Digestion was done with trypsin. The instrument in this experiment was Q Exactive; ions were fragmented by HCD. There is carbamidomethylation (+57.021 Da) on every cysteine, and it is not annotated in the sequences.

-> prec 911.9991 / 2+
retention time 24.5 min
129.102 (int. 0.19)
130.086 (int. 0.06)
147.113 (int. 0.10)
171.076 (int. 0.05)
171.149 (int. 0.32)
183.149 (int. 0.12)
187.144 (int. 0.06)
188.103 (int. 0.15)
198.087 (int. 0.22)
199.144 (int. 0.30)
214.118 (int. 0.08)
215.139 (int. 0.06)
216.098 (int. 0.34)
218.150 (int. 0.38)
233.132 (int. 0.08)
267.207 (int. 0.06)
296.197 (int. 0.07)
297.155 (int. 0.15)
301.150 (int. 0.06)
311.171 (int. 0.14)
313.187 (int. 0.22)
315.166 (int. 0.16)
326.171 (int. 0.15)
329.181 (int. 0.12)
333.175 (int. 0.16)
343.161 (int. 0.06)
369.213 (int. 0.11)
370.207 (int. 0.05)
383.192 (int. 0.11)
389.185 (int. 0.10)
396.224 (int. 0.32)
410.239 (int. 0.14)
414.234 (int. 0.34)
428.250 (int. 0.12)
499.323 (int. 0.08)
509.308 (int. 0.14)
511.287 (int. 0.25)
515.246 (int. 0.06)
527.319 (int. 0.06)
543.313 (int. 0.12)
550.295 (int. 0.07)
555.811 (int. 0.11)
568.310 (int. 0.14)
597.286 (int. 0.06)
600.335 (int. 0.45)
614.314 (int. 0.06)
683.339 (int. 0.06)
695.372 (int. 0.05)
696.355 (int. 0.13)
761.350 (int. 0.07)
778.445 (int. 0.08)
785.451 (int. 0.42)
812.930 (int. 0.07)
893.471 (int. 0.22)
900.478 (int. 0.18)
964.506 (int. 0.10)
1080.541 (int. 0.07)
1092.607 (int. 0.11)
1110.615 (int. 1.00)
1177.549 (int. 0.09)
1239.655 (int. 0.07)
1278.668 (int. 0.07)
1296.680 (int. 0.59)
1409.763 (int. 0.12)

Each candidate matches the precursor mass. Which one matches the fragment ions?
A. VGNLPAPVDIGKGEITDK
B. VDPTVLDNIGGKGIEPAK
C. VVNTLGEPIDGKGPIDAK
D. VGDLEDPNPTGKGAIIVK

Candidate C, VVNTLGEPIDGKGPIDAK.

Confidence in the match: 0.99
Assignments: 147.113 -> y1 +K | 218.150 -> y2 +A | 333.175 -> y3 +D | 543.313 -> y5 +PI | 600.335 -> y6 +G | 785.451 -> y8 +GK | 900.478 -> y9 +D | 1110.615 -> y11 +PI | 555.811 -> y11 2+ | 1239.655 -> y12 +E | 1296.680 -> y13 +G | 1409.763 -> y14 +L | 812.930 -> y16 2+ +NT | 199.144 -> b2 +VV | 313.187 -> b3 +N | 414.234 -> b4 +T | 527.319 -> b5 +L | 129.102 -> y1-H2O | 130.086 -> y1-NH3 | 315.166 -> y3-H2O | 428.250 -> y4-H2O | 1092.607 -> y11-H2O | 1278.668 -> y13-H2O | 396.224 -> b4-H2O | 509.308 -> b5-H2O | 695.372 -> b7-H2O | 696.355 -> b7-NH3 | 171.149 -> a2 | 499.323 -> a5 | 187.144 -> TL-CO internal | 188.103 -> NT-CO internal | 198.087 -> NT-H2O internal | 214.118 -> VN internal | 215.139 -> TL internal | 216.098 -> NT internal | 301.150 -> DGK internal | 311.171 -> NTL-H2O internal | 326.171 -> PID internal | 329.181 -> NTL internal | 383.192 -> PIDG internal | 511.287 -> PIDGK internal | 568.310 -> PIDGKG internal